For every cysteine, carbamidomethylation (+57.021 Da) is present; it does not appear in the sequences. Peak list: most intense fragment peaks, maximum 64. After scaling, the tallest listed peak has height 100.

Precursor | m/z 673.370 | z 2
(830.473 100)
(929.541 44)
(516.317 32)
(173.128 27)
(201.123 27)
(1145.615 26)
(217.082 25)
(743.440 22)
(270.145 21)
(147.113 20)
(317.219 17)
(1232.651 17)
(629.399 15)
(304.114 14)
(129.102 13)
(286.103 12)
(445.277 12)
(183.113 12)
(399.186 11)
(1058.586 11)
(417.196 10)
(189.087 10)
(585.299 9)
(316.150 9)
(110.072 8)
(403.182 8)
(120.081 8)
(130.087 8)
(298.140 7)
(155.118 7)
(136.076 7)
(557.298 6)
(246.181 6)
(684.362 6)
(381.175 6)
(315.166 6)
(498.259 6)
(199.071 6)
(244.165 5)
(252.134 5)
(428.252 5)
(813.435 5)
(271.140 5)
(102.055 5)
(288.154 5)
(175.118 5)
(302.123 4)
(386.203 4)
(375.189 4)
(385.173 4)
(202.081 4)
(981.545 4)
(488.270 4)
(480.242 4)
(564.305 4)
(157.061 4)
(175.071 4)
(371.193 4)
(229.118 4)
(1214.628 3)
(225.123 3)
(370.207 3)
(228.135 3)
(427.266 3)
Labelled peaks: y1 147.113 | y2 246.181 | y3 317.219 | y4 445.277 | y5 516.317 | y6 629.399 | y7 743.440 | y8 830.473 | y9 929.541 | y10 1058.586 | y11 1145.615 | y12 1232.651 | b2 201.123 | b3 288.154 | b4 417.196 | y1-18 129.102 | y1-17 130.087 | y4-18 427.266 | y4-17 428.252 | y11-18(2+) 564.305 | y12-18 1214.628 | b2-18 183.113 | b3-18 270.145 | b4-18 399.186 | b5-18 498.259 | a2 173.128 | internal-SS-18 157.061 | internal-SS 175.071 | internal-SE-28 189.087 | internal-SE-18 199.071 | internal-SN 202.081 | internal-SE 217.082 | internal-NI 228.135 | internal-EV 229.118 | internal-AQA 271.140 | internal-SSE-18 286.103 | internal-SEV-18 298.140 | internal-SSE 304.114 | internal-SNI 315.166 | internal-SEV 316.150 | internal-AQAV 370.207 | internal-SNIA 386.203 | internal-SSEV 403.182 | imm. E 102.055
Top hit: LSSEVSNIAQAVK, secure
Modifications: none
Elemental formula: C57H100N16O21
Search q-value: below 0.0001
From protein: Chloride channel accessory 3B (Clca3b, E9PUL3)
Residues: 860-872
Taxon: Mus musculus
Observed mass: 1344.725 Da

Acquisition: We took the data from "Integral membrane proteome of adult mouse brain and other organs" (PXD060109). Species sampled: Mus musculus. Conditions of this sample: genotype: wild type; material: intestine; extract: integral membrane fraction (carbonate-extracted); time: adult. The peptides result from digestion with trypsin.